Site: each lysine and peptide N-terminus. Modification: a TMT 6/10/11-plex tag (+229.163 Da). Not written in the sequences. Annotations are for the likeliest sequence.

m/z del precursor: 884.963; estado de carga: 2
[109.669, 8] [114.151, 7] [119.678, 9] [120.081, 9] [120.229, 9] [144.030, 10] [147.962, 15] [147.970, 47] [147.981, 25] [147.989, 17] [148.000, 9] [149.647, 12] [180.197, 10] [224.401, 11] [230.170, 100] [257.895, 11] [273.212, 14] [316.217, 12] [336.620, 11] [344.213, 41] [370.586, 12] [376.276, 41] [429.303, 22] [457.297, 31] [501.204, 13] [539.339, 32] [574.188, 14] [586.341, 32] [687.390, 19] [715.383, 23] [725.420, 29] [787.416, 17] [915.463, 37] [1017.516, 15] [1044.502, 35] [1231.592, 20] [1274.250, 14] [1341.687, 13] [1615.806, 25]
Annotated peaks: 376.276 (y1 +K), 539.339 (y2 +Y), 725.420 (y3 +W), 344.213 (b1 +N), 457.297 (b2 +L), 586.341 (b3 +Q(deam)), 715.383 (b4 +E), 915.463 (b6 +AE), 1044.502 (b7 +E), 316.217 (a1), 429.303 (a2), 687.390 (a4), 230.170 (whole tag)
Best hit: NLQ(deam)EAEEWYK
Est. probability: 99%
Mods: deamidation on Q3
Formula: C75[13C]8H123N15[15N]2O25
Calculated monoisotopic mass: 1767.9085 Da
Intensity explained: 55%
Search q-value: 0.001
Residues the ladder does not order: A5-E6

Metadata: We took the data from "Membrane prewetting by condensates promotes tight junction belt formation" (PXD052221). The biological source of the sample is Canis lupus familiaris. Conditions of this sample: strain: MDCK-II. The protease used was trypsin. What were the spectra measured on? Orbitrap Fusion Lumos.